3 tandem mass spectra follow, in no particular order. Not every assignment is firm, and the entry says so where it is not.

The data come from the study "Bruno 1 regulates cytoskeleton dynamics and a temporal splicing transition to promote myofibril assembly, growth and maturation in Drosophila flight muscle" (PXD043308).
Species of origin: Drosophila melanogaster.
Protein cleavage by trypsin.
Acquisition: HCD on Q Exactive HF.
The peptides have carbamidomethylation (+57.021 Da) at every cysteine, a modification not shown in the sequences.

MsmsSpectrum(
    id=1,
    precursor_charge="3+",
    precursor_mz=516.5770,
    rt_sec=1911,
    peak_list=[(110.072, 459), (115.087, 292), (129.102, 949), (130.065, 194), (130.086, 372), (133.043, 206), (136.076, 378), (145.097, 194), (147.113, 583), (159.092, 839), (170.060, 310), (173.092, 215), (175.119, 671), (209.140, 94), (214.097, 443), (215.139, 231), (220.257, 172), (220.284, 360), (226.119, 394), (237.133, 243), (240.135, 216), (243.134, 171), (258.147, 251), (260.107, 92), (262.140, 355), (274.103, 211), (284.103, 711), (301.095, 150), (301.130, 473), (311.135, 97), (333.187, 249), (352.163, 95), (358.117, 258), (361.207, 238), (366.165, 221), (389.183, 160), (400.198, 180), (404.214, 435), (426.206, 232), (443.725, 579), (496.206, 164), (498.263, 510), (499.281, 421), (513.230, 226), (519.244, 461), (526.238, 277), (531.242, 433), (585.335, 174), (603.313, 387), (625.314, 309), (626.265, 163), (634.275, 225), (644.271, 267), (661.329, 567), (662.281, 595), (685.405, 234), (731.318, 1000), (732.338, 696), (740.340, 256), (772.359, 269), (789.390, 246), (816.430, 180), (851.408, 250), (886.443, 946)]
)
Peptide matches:
#1 KEEGSMPQYHVDK, probability 0.99
Mass error: +0.4 ppm
Precursor neutral mass: 1546.709 Da
Residues whose order the peaks leave open: K1-E2, E3-S5
Peak assignments:
mz,ion
129.102,y1-H2O
886.443,y7
662.281,b6
147.113,y1
443.725,y7++
661.329,y5
498.263,y4
110.072,immonium H
214.097,b4-NH3++
531.242,b5
136.076,immonium Y
130.086,y1-NH3
262.140,y2
526.238,internal-PQYH
772.359,y6-NH3
644.271,b6-H2O
740.340,internal-PQYHVD
258.147,b2
789.390,y6
361.207,y3
513.230,b5-H2O
240.135,b2-H2O
274.103,internal-EGS
400.198,internal-YHV
389.183,internal-PQY
352.163,internal-HVD

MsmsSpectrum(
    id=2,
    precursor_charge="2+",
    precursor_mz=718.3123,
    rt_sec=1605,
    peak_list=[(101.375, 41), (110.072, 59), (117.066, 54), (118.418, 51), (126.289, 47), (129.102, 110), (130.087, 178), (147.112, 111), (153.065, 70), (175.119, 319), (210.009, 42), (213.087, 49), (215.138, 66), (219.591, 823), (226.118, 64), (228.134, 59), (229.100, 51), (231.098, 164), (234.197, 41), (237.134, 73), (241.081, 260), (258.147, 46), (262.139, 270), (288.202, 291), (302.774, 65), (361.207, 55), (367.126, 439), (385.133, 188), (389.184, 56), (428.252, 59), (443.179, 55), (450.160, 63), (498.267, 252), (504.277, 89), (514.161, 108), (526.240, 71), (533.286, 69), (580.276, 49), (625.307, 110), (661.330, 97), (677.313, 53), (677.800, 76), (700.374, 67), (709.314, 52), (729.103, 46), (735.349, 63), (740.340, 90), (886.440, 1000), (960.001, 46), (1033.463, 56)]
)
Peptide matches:
#1 EEGSM(+15.99)PQYHVDK, probability 0.99
Mass error: +1.0 ppm
Precursor neutral mass: 1434.610 Da
Residues whose order the peaks leave open: E1-S4, P6-Q7
Peak assignments:
mz,ion
886.440,y7
262.139,y2
241.081,b2-H2O
498.267,y4
385.133,b4-H2O
130.087,y1-NH3
231.098,a2
147.112,y1
625.307,internal-PQYHV
129.102,y1-H2O
661.330,y5
237.134,internal-HV
526.240,internal-PQYH
226.118,internal-PQ
110.072,immonium H
1033.463,y8
361.207,y3

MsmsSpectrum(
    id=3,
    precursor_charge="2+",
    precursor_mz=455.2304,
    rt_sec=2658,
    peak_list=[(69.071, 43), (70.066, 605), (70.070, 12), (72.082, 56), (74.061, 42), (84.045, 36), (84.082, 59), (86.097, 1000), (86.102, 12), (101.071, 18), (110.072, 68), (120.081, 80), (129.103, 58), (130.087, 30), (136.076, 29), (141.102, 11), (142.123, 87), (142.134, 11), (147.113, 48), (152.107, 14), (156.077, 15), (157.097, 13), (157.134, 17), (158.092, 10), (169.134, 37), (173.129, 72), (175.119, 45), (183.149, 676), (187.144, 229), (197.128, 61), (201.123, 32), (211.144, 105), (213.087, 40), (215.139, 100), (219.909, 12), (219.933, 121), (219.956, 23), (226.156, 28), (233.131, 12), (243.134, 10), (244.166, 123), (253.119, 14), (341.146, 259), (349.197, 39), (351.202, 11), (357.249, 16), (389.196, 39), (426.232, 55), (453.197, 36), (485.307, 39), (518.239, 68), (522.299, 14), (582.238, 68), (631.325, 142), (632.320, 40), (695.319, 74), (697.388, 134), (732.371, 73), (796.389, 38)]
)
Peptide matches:
#1 ITLEM(+15.99)MR, probability 0.60
#2 ITLEMM(+15.99)R, probability 0.35
Precursor neutral mass: 908.446 Da
Peak assignments, assuming the first:
mz,ion
86.097,immonium L/I
187.144,a2
631.325,y5-CH4SO
215.139,b2
695.319,y5
732.371,y6-CH4SO
518.239,y4-CH4SO
582.238,y4
197.128,b2-H2O
175.119,y1
74.061,immonium T
389.196,y3-CH4SO
453.197,y3
84.045,immonium E-H2O
158.092,y1-NH3